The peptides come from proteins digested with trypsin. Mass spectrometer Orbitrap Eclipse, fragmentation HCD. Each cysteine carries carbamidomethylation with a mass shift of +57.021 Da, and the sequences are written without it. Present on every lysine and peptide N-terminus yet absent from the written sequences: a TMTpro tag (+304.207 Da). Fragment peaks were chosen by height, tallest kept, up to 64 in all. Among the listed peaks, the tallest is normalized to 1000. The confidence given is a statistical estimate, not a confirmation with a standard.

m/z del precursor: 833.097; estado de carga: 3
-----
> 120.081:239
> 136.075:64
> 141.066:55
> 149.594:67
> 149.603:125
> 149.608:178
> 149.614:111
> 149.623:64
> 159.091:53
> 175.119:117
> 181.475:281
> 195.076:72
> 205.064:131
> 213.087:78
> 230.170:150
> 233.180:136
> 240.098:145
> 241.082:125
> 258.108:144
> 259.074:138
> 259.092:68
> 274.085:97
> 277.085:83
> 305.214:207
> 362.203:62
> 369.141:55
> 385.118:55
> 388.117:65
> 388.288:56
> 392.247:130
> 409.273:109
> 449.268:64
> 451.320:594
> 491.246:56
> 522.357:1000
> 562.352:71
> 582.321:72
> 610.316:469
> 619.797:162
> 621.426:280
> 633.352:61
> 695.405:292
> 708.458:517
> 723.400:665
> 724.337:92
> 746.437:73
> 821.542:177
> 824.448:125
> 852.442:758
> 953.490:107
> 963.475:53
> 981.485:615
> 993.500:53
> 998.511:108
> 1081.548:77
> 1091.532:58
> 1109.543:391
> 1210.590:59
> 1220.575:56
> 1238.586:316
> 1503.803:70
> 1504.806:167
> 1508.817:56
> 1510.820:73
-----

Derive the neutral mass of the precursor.
Evaluating 3 × (m/z − 1.00728) gives 2496.269 Da.

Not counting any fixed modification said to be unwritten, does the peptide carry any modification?
Yes. The peptide carries the following: dioxidation on W2 and oxidation on M8.

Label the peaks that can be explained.
120.081 imm(F), 159.091 imm(W), 205.064 int. M[Oxidation]G, 240.098 int. EQ-H2O, 241.082 int. EE-H2O, 258.108 int. EQ, 259.074 int. EM[Oxidation]-H2O, 259.092 int. EE, 277.085 int. EM[Oxidation], 305.214 cleaved tag, 392.247 b1, 451.320 y1, 522.357 y2, 582.321 a2, 610.316 b2, 621.426 y3, 695.405 a3, 708.458 y4, 723.400 b3, 821.542 y5, 824.448 a4, 852.442 b4, 953.490 a5, 963.475 b5-H2O, 981.485 b5, 1081.548 a6, 1091.532 b6-H2O, 1109.543 b6, 1210.590 a7, 1220.575 b7-H2O, 1238.586 b7

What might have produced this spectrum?
#1 SW[Dioxidation]IEEQEM[Oxidation]GSFLSVAK | 90%

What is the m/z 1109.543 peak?
Identity of m/z 1109.543: b6 - the first 6 residues (SWIEEQ), charge 1+.

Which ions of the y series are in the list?
y1, y2, y3, y4 and y5.